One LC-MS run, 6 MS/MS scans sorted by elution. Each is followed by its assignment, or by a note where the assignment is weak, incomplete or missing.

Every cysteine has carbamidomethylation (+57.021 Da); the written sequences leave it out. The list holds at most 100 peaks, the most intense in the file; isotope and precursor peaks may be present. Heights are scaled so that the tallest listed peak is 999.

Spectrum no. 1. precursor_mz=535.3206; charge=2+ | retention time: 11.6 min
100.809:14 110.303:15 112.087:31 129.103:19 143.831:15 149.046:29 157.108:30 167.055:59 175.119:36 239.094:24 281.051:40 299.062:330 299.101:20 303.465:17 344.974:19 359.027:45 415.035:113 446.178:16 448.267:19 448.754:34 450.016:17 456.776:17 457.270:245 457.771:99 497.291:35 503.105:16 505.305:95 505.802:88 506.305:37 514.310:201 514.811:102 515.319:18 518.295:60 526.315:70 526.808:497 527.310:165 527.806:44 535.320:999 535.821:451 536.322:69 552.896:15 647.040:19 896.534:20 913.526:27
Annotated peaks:
m/z 175.12: y1 +R
m/z 913.53: y7
m/z 457.27: y7++
m/z 448.27: b7++
m/z 157.11: y1-H2O
m/z 448.75: y7-NH3++
m/z 526.32: prec-H2O++
m/z 526.81: prec-NH3++
m/z 535.32: prec++
m/z 112.09: imm(R-NH3)
m/z 457.77: y7++ isotope
m/z 527.31: prec-NH3++ isotope
m/z 527.81: prec-NH3++ 2nd isotope
m/z 535.82: prec++ isotope
m/z 536.32: prec++ 2nd isotope
Top candidate: RLNRLNQR
Match probability: 75%
Next best: none

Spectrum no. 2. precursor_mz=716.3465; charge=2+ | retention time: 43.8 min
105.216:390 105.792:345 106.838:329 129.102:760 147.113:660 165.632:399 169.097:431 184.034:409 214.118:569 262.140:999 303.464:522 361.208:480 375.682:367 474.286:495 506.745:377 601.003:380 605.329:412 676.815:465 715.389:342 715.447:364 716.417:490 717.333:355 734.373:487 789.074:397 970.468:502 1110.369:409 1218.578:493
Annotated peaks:
m/z 147.11: y1 +K
m/z 262.14: y2 +D
m/z 361.21: y3 +V
m/z 474.29: y4 +L
m/z 605.33: y5 +M
m/z 734.37: y6 +E
m/z 1218.58: y10
m/z 214.12: b2 +VN
m/z 129.10: y1-H2O
Top candidate: VNNNQQEMLVDK
Match probability: 99%
Next best: none
Modified residues: none | Elemental formula: C58H98N18O22S | Error: -2.7 ppm | Backbone bonds with an ion: 7 of 11

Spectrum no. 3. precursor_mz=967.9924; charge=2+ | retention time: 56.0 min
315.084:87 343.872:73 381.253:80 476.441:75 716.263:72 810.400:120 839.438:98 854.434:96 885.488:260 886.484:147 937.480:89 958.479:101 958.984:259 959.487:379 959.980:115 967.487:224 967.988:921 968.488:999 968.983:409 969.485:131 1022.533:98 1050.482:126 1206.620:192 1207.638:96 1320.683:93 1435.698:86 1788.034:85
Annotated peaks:
m/z 885.49: y7
m/z 1022.53: y8 +H
m/z 1206.62: y10 +PS
m/z 1320.68: y11 +N
m/z 1435.70: y12 +D
m/z 1050.48: b9
m/z 958.98: prec-H2O++
m/z 959.49: prec-NH3++
m/z 967.99: prec++
m/z 886.48: y7 isotope
m/z 968.49: prec++ isotope
m/z 968.98: prec++ 2nd isotope
m/z 969.49: prec++ 3rd isotope
Top candidate: EKIEDNPSHPNWIVTR
Match probability: 90%
Next best: none
Modified residues: none | Elemental formula: C85H131N25O27 | Error: +2.9 ppm | Backbone bonds with an ion: 5 of 15

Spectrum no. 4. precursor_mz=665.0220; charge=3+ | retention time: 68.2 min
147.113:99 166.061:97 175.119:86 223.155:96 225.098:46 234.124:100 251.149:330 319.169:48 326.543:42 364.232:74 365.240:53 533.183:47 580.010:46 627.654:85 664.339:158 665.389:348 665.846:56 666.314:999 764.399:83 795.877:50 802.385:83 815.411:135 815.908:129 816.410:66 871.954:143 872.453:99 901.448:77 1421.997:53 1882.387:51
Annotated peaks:
m/z 147.11: y1 +K
m/z 802.39: y6
m/z 901.45: y7 +V
m/z 815.41: y14++
m/z 871.95: y15++ +I
m/z 251.15: b2 +IH
m/z 364.23: b3 +I
m/z 223.16: a2
m/z 815.91: y14++ isotope
m/z 816.41: y14++ 2nd isotope
m/z 872.45: y15++ isotope
Top candidate: IHITEAGEKIVEHFNQK
Match probability: 90%
Next best: none
Modified residues: none | Elemental formula: C89H141N25O27 | Error: +0.6 ppm | Backbone bonds with an ion: 5 of 16

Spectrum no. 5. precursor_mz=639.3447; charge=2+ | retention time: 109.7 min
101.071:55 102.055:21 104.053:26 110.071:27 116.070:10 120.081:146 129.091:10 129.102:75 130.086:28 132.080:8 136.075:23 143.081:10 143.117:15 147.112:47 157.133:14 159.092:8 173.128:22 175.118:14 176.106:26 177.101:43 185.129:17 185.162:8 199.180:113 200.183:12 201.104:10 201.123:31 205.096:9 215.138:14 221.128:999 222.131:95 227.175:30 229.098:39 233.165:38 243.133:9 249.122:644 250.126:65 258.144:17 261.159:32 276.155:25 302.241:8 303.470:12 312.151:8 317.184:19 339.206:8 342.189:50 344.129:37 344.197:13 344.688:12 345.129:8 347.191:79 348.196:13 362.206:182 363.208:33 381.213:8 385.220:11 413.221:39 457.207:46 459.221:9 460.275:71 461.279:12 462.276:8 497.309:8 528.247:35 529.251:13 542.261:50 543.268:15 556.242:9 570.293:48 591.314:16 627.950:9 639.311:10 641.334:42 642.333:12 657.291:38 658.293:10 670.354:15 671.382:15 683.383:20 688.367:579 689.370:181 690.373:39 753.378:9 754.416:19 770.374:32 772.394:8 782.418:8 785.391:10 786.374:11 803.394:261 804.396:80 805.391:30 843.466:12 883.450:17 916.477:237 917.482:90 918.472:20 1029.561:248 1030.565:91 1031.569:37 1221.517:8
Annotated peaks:
m/z 147.11: y1 +K
m/z 276.16: y2 +E
m/z 347.19: y3 +A
m/z 460.28: y4 +L
m/z 591.31: y5 +M
m/z 688.37: y6 +P
m/z 344.69: y6++
m/z 803.39: y7 +D
m/z 916.48: y8 +I
m/z 1029.56: y9 +L
m/z 249.12: b2 +TF
m/z 362.21: b3 +L
m/z 129.10: y1-H2O
m/z 130.09: y1-NH3
m/z 258.14: y2-H2O
m/z 670.35: y6-H2O
m/z 785.39: y7-H2O
m/z 786.37: y7-NH3
m/z 344.20: b3-H2O
m/z 221.13: a2
m/z 157.13: internal LA-CO
m/z 185.13: internal LA
m/z 199.18: internal LI-CO
m/z 201.10: internal PM-CO
m/z 227.18: internal LI
m/z 229.10: internal PM
m/z 233.17: internal FL-CO
m/z 261.16: internal FL
m/z 344.13: internal DPM
m/z 413.22: internal PMLA
m/z 457.21: internal IDPM
m/z 542.26: internal PMLAE
m/z 102.06: imm(E)
m/z 104.05: imm(M)
m/z 120.08: imm(F)
m/z 200.18: internal LI-CO isotope
m/z 222.13: a2 isotope
m/z 250.13: b2 isotope
m/z 345.13: internal DPM isotope
m/z 348.20: y3 isotope
m/z 363.21: b3 isotope
m/z 461.28: y4 isotope
m/z 543.27: internal PMLAE isotope
m/z 689.37: y6 isotope
m/z 690.37: y6 2nd isotope
m/z 804.40: y7 isotope
m/z 917.48: y8 isotope
m/z 1030.57: y9 isotope
m/z 1031.57: y9 2nd isotope
Top candidate: TFLIDPMLAEK
Match probability: 99%
Next best: none
Modified residues: none | Elemental formula: C59H96N12O17S | Error: +0.9 ppm | Backbone bonds with an ion: 9 of 10

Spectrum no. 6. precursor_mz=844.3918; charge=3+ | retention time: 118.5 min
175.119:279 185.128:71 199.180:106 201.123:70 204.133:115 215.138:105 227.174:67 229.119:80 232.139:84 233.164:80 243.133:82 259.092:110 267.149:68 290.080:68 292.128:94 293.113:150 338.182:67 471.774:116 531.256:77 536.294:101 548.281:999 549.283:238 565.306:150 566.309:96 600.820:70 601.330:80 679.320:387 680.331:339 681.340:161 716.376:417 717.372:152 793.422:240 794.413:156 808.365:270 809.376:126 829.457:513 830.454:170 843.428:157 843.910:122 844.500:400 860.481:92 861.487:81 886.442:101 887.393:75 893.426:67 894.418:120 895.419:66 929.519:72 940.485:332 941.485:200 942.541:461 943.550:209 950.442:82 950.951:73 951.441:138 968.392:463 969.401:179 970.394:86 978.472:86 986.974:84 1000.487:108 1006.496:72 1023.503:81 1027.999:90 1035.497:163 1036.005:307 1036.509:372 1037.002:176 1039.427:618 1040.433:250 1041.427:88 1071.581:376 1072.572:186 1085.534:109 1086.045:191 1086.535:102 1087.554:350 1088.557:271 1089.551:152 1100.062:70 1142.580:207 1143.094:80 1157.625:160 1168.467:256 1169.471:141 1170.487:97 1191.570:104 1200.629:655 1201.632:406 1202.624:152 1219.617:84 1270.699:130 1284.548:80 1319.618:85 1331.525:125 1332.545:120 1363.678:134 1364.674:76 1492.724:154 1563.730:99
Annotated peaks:
m/z 175.12: y1 +R
m/z 548.28: y4 +PFE
m/z 679.32: y5 +M
m/z 808.37: y6 +E
m/z 968.39: y7 +C
m/z 1039.43: y8 +A
m/z 1168.47: y9 +E
m/z 1331.53: y10 +Y
m/z 716.38: b6
m/z 829.46: b7 +L
m/z 942.54: b8 +L
m/z 471.77: b8++
m/z 1071.58: b9 +E
m/z 536.29: b9++
m/z 1200.63: b10 +E
m/z 600.82: b10++
m/z 1363.68: b11 +Y
m/z 1492.72: b12 +E
m/z 531.26: y4-NH3
m/z 199.18: internal LL-CO
m/z 201.12: internal IS
m/z 215.14: internal LE-CO
m/z 227.17: internal LL
m/z 229.12: internal LD
m/z 243.13: internal LE
m/z 259.09: internal EE
m/z 290.08: internal CE
m/z 293.11: internal EY
m/z 549.28: y4 isotope
m/z 717.37: b6 isotope
m/z 809.38: y6 isotope
m/z 830.45: b7 isotope
m/z 943.55: b8 isotope
m/z 969.40: y7 isotope
m/z 1040.43: y8 isotope
m/z 1169.47: y9 isotope
m/z 1201.63: b10 isotope
m/z 1364.67: b11 isotope
Top candidate: RISMLDLLEEYEACEMPFER
Match probability: 99%
Next best: none
Modified residues: only the fixed ones | Elemental formula: C109H171N27O36S3 | Error: -0.3 ppm | Backbone bonds with an ion: 12 of 19

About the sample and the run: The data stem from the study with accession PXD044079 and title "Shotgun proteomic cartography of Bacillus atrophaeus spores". Sampled organism(s): Bacillus atrophaeus ATCC 9372. Conditions of this sample: strain: ATCC 9372; material: spores; extract: SDS-PAGE single band, trypsin digest. Protease: trypsin. Mass spectrometer: Q Exactive HF.